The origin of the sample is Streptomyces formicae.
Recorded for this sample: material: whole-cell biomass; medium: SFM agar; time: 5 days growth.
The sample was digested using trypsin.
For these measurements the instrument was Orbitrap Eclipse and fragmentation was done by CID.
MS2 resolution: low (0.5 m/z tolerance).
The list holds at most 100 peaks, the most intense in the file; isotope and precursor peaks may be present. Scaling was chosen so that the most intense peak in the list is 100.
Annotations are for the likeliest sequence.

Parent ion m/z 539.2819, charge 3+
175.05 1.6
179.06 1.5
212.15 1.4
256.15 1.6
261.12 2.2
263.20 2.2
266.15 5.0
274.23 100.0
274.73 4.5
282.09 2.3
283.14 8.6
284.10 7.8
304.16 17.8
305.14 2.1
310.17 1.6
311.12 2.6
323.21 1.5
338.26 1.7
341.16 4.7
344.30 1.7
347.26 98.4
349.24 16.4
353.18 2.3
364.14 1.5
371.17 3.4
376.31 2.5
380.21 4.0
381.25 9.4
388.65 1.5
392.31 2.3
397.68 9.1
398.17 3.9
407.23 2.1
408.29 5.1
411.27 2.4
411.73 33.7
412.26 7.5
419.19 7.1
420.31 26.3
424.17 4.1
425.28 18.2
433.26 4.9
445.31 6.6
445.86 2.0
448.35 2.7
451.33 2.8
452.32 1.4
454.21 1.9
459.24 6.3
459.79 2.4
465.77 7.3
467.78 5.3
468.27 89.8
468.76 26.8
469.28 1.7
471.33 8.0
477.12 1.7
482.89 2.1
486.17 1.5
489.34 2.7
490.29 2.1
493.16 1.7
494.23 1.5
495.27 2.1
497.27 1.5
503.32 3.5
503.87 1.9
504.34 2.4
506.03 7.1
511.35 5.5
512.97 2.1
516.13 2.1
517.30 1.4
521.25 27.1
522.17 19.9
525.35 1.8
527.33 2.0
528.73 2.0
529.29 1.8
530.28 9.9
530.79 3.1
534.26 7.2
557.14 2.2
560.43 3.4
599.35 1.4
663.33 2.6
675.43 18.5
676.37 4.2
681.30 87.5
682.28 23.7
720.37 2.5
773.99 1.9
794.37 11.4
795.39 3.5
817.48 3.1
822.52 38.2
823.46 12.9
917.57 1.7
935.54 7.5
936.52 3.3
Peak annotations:
y2	304.16
y3	419.19
y4	534.26
y5	681.30
y5(2+)	341.16
y6	794.37
y6(2+)	397.68
b1	376.31
b2	489.34
b3	560.43
b4	675.43
b5	822.52
b5(2+)	411.73
b6	935.54
b6(2+)	468.27
b4+i	676.37
y5+i	682.28
y6+i	795.39
b5+i	823.46
b6+i	936.52
Assignment: [TMTpro]-ALADFLFDDER
Reliability: near certain
Mods: a TMTpro tag on the N-terminus
Error: +1.5 ppm
Matched intensity: 41%
Cleavages seen: 9 of 10
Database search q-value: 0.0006
Protein: Chaperone protein ClpB (clpB, A0A291QCB4)
Neutral mass: 1614.824 Da
Order not shown by the fragments: E10-R11